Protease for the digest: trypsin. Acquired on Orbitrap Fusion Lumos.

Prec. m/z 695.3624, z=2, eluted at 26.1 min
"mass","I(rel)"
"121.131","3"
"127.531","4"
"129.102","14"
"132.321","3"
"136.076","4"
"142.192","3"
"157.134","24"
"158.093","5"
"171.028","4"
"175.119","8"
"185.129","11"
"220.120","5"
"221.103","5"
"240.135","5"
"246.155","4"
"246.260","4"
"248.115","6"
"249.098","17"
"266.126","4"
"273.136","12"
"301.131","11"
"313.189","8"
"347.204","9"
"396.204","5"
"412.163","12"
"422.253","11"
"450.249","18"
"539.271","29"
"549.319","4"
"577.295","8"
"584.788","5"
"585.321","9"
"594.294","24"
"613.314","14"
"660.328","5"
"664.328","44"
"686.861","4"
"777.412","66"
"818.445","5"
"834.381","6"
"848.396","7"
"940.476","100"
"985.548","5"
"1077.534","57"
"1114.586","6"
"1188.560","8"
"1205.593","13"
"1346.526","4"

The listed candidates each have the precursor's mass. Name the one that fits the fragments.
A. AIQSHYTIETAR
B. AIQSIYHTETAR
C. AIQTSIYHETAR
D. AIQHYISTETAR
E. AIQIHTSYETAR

AIQHYISTETAR, choice D. Count the b and y ions that match: 8 for A, 9 for B, 10 for C, 14 for D and 8 for E.

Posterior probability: 0.99
Peak annotations: 175.119 [y1] | 246.155 [y2] | 347.204 [y3] | 577.295 [y5] | 664.328 [y6] | 777.412 [y7] | 940.476 [y8] | 1077.534 [y9] | 539.271 [y9++] | 1205.593 [y10] | 185.129 [b2] | 313.189 [b3] | 450.249 [b4] | 613.314 [b5] | 158.093 [y1-NH3] | 1188.560 [y10-NH3] | 594.294 [y10-H2O++] | 157.134 [a2] | 422.253 [a4] | 266.126 [int. QH] | 273.136 [int. HY-CO] | 301.131 [int. HY] | 136.076 [immonium Y]